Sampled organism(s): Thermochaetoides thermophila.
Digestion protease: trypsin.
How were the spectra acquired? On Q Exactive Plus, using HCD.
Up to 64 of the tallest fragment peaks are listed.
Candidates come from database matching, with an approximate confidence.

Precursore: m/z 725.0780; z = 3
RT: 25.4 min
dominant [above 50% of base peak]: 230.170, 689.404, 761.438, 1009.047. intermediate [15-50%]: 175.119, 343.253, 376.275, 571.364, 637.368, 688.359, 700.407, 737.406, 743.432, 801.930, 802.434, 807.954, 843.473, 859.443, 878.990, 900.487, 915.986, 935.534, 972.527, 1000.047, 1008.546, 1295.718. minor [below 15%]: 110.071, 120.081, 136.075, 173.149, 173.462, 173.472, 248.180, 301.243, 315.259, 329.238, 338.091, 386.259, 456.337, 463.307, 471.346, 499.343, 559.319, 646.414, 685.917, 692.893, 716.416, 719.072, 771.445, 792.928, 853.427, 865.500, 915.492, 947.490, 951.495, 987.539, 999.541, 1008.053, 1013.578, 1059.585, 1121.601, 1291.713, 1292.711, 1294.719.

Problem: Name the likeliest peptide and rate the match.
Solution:
#1 [TMT6plex]-LLDEAELK[TMT6plex]DEAALER (very likely)

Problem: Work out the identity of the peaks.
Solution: intact tag at 230.170, y1 at 175.119, b9++ at 743.432, y12++ isotope at 802.434, b3 at 571.364, b14++ at 1000.047, y12++ at 801.930, y6 at 688.359, b12++ at 878.990, y14++ at 915.986, b1 at 343.253, y9++ at 637.368, b10++ at 807.954, b11++ at 843.473, b13++ at 935.534, y13++ at 859.443, b6 at 900.487, b4 at 700.407, y11++ at 737.406, y5 at 559.319, parent-H2O+++ at 719.072, a1 at 315.259, b8++ at 685.917, b5 at 771.445, b2 at 456.337, internal-LK[TMT6plex] at 471.346, y12-H2O++ at 792.928, b7 at 1013.578

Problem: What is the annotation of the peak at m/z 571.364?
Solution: m/z 571.364, ion b3, the first 3 residues (LLD), charge 1+.